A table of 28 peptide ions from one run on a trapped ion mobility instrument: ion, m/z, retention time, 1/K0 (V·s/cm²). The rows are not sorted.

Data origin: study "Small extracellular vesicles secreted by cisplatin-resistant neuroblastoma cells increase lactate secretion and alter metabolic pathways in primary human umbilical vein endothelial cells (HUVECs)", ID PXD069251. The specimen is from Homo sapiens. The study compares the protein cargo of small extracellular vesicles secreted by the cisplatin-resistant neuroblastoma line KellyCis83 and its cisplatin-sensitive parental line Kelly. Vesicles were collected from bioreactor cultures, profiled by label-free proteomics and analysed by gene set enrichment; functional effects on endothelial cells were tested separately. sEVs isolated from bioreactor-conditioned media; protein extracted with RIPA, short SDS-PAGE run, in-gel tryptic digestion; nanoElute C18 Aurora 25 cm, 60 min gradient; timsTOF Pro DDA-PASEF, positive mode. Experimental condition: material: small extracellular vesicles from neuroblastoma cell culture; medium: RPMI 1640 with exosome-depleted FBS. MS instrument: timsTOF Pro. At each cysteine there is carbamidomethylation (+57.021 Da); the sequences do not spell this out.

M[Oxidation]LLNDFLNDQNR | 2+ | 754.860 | 36.9 min | 1.015
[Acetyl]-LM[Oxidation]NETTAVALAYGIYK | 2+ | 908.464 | 46.6 min | 1.256
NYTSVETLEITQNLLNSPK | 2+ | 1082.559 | 46.2 min | 1.369
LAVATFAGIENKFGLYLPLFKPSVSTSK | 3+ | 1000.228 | 55.3 min | 1.176
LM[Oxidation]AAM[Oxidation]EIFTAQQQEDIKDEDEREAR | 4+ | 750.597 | 26.5 min | 0.976
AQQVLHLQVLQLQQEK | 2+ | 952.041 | 34.2 min | 1.149
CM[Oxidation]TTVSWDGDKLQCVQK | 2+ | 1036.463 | 23.8 min | 1.198
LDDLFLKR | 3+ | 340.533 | 26.1 min | 0.714
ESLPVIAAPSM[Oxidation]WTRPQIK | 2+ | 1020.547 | 37.8 min | 1.215
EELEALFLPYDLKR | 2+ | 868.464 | 46.1 min | 1.106
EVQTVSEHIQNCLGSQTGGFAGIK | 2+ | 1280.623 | 34.2 min | 1.313
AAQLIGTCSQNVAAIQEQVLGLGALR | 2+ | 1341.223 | 52.6 min | 1.372
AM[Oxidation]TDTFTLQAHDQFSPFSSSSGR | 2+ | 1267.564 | 35.2 min | 1.262
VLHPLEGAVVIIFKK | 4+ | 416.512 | 38.3 min | 0.769
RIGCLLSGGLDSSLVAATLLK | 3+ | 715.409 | 50.6 min | 1.034
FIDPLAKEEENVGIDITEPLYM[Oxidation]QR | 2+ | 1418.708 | 48.3 min | 1.377
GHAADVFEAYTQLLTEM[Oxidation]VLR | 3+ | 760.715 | 57.3 min | 0.926
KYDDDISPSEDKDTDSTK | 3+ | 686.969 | 11.2 min | 0.870
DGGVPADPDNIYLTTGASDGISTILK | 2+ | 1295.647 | 49.7 min | 1.381
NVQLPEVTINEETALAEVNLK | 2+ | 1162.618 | 49.4 min | 1.260
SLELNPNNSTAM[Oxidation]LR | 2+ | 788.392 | 26.2 min | 1.029
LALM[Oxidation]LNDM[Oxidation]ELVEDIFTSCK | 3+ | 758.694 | 55.2 min | 0.998
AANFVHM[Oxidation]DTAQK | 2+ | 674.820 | 10.1 min | 0.973
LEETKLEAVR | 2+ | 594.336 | 15.5 min | 0.943
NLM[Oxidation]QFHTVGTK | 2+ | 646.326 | 14.8 min | 0.957
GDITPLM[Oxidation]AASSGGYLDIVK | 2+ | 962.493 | 44.4 min | 1.170
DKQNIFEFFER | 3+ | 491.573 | 43.7 min | 0.763
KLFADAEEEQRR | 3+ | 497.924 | 11.6 min | 0.806